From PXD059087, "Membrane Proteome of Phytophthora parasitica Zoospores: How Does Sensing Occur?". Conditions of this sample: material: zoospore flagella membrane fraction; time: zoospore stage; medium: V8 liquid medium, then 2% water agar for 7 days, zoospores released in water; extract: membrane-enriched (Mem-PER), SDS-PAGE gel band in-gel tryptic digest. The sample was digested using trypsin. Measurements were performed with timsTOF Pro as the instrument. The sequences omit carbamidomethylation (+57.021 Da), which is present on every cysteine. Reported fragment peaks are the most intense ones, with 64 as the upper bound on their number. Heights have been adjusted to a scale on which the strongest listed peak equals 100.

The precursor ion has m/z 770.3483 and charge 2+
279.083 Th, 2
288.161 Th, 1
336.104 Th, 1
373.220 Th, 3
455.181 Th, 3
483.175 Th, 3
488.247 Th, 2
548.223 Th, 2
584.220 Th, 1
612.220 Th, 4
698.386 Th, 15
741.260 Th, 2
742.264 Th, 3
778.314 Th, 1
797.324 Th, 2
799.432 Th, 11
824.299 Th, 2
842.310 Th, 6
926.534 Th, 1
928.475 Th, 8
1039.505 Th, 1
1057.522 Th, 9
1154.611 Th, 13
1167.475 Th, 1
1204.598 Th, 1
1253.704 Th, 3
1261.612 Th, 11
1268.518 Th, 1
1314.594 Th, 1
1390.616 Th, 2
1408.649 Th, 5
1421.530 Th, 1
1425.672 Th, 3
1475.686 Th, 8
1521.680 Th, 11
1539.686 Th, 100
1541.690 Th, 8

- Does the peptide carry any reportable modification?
  Yes. Reportable: oxidation on M2.

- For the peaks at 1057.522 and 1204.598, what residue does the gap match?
  The distance between the peaks is 147.076, which fits the residue mass of phenylalanine (F), 147.068.

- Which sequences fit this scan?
  #1 MM(+15.99)GFEETPLDTPR (confidence 85%)
#2 M(+15.99)MGFEETPLDTPR (confidence 15%)

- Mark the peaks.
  {"y3": 373.220, "y4": 488.247, "y6": 698.386, "y7": 799.432, "y8": 928.475, "y9": 1057.522, "y10": 1204.598, "y11": 1261.612, "y12": 1408.649, "b2": 279.083, "b3": 336.104, "b4": 483.175, "b5": 612.220, "b6": 741.260, "b7": 842.310, "b10": 1167.475, "b11": 1268.518, "y9-H2O": 1039.505, "y12-H2O": 1390.616, "b5-CH4SO": 548.223, "b7-CH4SO": 778.314, "b7-H2O": 824.299, "a4": 455.181, "a5": 584.220, "prec": 1539.686}